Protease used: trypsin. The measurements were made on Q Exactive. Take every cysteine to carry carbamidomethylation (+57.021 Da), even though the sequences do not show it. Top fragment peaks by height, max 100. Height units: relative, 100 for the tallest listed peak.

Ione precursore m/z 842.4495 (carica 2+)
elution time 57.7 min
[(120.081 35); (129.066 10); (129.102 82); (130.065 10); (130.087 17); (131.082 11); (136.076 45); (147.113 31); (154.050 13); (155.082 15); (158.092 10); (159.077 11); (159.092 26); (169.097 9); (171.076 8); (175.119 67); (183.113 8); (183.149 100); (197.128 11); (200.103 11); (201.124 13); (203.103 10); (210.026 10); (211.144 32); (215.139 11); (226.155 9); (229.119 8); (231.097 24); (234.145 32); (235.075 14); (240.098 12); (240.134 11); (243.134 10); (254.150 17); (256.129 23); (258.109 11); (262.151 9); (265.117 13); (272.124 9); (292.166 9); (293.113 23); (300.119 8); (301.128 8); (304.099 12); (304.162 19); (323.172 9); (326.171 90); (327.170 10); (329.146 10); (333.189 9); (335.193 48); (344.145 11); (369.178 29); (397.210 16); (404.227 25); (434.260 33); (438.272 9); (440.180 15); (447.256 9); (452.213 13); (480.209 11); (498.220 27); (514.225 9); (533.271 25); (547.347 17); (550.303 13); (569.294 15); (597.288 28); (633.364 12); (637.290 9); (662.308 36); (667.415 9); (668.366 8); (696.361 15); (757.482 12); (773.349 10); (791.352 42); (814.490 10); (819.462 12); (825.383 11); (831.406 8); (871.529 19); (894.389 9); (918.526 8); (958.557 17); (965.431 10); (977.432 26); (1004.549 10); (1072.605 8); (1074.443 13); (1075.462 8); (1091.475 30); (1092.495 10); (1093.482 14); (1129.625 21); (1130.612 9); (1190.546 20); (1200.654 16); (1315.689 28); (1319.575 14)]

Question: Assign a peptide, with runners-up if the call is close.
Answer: {"SAPIDAGNSGGPLLVTSK": "near certain, 99%"}

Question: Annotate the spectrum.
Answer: 147.11 (y1), 234.15 (y2), 335.19 (y3), 434.26 (y4), 547.35 (y5), 757.48 (y7), 871.53 (y9), 958.56 (y10), 1072.61 (y11), 1129.63 (y12), 1200.65 (y13), 1315.69 (y14), 159.08 (b2), 256.13 (b3), 129.10 (y1-H2O), 130.09 (y1-NH3), 131.08 (a2)

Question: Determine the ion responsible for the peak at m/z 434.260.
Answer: m/z 434.260 represents y4, namely the last 4 residues (VTSK), charge 1+.

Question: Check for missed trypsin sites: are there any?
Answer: No missed sites.

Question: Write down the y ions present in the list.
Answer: y1, y2, y3, y4, y5, y7, y9, y10, y11, y12, y13 and y14.

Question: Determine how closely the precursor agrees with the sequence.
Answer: The error is +0.3 ppm, given a calculated m/z of 842.4492.